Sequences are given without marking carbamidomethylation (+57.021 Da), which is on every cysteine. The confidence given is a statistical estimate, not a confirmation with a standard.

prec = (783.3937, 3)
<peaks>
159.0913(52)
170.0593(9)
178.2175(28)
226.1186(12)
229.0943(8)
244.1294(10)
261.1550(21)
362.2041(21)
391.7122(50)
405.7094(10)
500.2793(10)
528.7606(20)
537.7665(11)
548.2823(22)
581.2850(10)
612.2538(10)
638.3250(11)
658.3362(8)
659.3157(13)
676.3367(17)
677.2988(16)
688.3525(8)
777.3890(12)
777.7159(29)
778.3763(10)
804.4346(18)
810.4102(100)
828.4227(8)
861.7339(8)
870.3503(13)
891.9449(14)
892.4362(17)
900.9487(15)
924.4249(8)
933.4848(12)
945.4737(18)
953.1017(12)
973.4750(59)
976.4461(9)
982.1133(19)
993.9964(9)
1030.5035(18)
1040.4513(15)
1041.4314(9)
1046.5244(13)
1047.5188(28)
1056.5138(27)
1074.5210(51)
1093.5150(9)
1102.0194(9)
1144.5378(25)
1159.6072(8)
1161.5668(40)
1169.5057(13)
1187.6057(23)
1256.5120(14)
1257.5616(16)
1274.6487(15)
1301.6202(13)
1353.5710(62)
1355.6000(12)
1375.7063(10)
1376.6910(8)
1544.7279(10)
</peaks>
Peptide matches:
#1 LRTEGD[-18.0106]GVYTLNNEKQWTNK - medium, 75%
#2 LRT[-18.0106]EGDGVYTLNNEKQWTNK - very low, 10%
The site of the modification is ambiguous.
Precursor neutral mass: 2347.159 Da
Ions assigned (first sequence):
| m/z | ion |
|---|---|
| 810.4102 | b8 |
| 973.4750 | b9 |
| 159.0913 | imm. W |
| 1074.5210 | b10 |
| 1161.5668 | y9 |
| 777.7159 | p-NH3³⁺ |
| 1047.5188 | y8 |
| 1056.5138 | b10-H2O |
| 1144.5378 | y9-NH3 |
| 1187.6057 | b11 |
| 548.2823 | y4 |
| 261.1550 | y2 |
| 362.2041 | y3 |
| 528.7606 | b10-H2O²⁺ |
| 804.4346 | y6 |
| 945.4737 | a9 |
| 1030.5035 | y8-NH3 |
| 892.4362 | b16-NH3²⁺ |
| 676.3367 | y5 |
| 900.9487 | b16²⁺ |
| 1274.6487 | y10 |
| 891.9449 | b16-H2O²⁺ |
| 1046.5244 | a10 |
| 659.3157 | y5-NH3 |
| 777.3890 | p-H2O³⁺ |
| 933.4848 | y7 |
| 537.7665 | b10²⁺ |
| 581.2850 | y9²⁺ |
| 244.1294 | y2-NH3 |
| 500.2793 | b4 |
| 1375.7063 | y11 |
| 405.7094 | b8²⁺ |
| 1544.7279 | b14 |
| 993.9964 | b17²⁺ |
| 1159.6072 | a11 |
| 688.3525 | y11²⁺ |
| 229.0943 | internal-NN |
| 658.3362 | y5-H2O |

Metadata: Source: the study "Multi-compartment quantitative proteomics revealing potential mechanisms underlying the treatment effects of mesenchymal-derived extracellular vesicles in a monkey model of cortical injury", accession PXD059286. Organism of origin: Macaca mulatta. Recorded for this sample: material: depleted plasma; health: cortical injury of primary motor cortex; time: 14 days after injury (before second infusion). Protein digestion was performed with trypsin. Instrument: Orbitrap Fusion Lumos; fragmentation: HCD.